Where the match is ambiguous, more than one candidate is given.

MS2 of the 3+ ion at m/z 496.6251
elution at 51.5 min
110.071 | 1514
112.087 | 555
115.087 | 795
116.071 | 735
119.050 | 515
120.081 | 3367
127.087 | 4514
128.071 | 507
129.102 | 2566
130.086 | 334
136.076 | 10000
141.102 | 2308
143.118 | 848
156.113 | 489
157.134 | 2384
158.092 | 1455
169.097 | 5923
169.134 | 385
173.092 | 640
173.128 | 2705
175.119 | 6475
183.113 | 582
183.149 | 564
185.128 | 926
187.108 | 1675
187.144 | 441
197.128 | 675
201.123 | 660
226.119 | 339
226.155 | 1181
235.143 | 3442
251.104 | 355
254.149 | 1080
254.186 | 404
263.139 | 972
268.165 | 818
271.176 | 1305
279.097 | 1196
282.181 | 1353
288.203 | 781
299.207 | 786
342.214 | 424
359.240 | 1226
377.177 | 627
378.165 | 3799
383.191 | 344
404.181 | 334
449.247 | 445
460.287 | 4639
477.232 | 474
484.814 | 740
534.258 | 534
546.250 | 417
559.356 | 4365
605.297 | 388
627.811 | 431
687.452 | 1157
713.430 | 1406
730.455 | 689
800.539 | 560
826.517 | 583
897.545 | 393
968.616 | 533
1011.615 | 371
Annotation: no ion series assigned
Candidate: not identified

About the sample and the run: enzyme=trypsin. The peptide ions were fragmented by HCD.